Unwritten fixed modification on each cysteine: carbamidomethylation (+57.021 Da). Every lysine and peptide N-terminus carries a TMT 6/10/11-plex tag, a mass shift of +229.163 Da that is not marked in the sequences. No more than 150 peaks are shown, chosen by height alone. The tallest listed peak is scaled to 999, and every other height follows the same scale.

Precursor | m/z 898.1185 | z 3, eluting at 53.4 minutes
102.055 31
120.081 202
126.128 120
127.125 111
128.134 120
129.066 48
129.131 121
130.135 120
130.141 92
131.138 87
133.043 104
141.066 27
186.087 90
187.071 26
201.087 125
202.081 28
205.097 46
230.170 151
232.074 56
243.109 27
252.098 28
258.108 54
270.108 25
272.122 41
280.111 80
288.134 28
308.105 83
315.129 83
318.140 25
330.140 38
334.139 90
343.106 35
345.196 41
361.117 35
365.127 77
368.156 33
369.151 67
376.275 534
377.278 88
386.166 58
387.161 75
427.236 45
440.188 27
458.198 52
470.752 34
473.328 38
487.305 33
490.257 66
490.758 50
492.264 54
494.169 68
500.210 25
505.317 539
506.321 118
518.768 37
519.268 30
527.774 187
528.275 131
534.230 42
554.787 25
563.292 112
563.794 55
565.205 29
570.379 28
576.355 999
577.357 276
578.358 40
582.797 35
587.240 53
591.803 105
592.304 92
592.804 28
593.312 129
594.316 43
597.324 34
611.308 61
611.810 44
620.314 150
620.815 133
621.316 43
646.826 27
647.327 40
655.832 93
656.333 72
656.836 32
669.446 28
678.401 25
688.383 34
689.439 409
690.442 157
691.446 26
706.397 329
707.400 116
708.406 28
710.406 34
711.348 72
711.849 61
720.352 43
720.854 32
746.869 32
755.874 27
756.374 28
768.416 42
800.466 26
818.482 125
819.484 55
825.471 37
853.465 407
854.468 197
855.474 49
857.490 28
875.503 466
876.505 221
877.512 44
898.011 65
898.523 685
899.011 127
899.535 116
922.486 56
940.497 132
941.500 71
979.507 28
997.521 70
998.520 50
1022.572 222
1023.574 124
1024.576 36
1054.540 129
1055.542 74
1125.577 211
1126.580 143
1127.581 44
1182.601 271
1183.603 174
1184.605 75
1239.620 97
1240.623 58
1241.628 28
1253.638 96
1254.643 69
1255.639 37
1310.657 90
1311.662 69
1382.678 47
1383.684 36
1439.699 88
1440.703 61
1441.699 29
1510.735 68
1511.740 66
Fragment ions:
y1+ +K	376.275
y2+ +E	505.317
y3+ +A	576.355
y4+ +I	689.439
y5+ +E	818.482
y6+ +G	875.503
y7+ +F	1022.572
y8++ +C	591.803
y9+ +A	1253.638
y10+ +E	1382.678
y12++ +GA	755.874
b1+ +D	345.196
b2+ +F	492.264
b3+ +T	593.312
b4+ +L	706.397
b5+ +F	853.465
b6+ +S	940.497
b7+ +G	997.521
b8+ +G	1054.540
b9+ +A	1125.577
b10+ +G	1182.601
b11+ +G	1239.620
b12+ +A	1310.657
b13+ +E	1439.699
b14+ +A	1510.735
y2-H2O+	487.305
y5-H2O+	800.466
y6-H2O+	857.490
y8-H2O++	582.797
y12-H2O++	746.869
b4-H2O+	688.383
b6-H2O+	922.486
b7-H2O+	979.507
a4+	678.401
a5+	825.471
internal GA	129.066
internal GGA	186.087
internal GE	187.071
internal AE	201.087
internal SGG	202.081
internal FG	205.097
internal AC	232.074
internal GGAG	243.109
internal GAE	258.108
internal AEA	272.122
internal CF-CO	280.111
internal CF	308.105
internal GGAE	315.129
internal FGE	334.139
internal EAC-H2O	343.106
internal EAC	361.117
internal CFG	365.127
internal CFGE	494.169
immonium E	102.055
immonium F	120.081
immonium C(cam)	133.043
intact tag	230.170
reporter	126.128
reporter	127.125
reporter	128.134
reporter	129.131
reporter	130.135
reporter	130.141
reporter	131.138
y1+ 13C	377.278
y2+ 13C	506.321
y3+ 13C	577.357
y3+ 13C2	578.358
y8++ 13C	592.304
y8++ 13C2	592.804
b3+ 13C	594.316
y4+ 13C	690.442
y4+ 13C2	691.446
b4+ 13C	707.400
b4+ 13C2	708.406
y12++ 13C	756.374
y5+ 13C	819.484
b5+ 13C	854.468
b5+ 13C2	855.474
y6+ 13C	876.505
y6+ 13C2	877.512
b6+ 13C	941.500
b7+ 13C	998.520
y7+ 13C	1023.574
y7+ 13C2	1024.576
b8+ 13C	1055.542
b9+ 13C	1126.580
b9+ 13C2	1127.581
b10+ 13C	1183.603
b10+ 13C2	1184.605
b11+ 13C	1240.623
b11+ 13C2	1241.628
y9+ 13C	1254.643
y9+ 13C2	1255.639
b12+ 13C	1311.662
y10+ 13C	1383.684
b13+ 13C	1440.703
b13+ 13C2	1441.699
b14+ 13C	1511.740
Match: DFTLFSGGAGGAEACFGEIAEK
P(correct): 99%
Mods: only the fixed ones
Molecular formula: C114[13C]8H184N26[15N]2O38S
Theoretical neutral mass: 2691.3256 Da
Explained intensity: 76%
Bonds covered: 21 of 21
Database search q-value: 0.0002
Organism: Oceanidesulfovibrio marinus
Residues the ladder does not order: none

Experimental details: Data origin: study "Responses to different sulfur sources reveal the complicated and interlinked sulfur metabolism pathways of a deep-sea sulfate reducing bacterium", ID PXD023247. The biological source of the sample is Oceanidesulfovibrio marinus. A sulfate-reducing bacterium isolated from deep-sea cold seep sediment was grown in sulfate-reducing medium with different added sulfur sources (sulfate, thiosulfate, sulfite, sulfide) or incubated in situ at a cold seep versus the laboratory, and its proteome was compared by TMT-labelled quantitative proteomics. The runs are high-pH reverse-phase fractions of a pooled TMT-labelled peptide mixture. Recorded for this sample: run type: fraction series; strain: CS1; material: cells. The proteins had been digested by trypsin. The instrument in this experiment was Q Exactive Plus; ions were fragmented by HCD.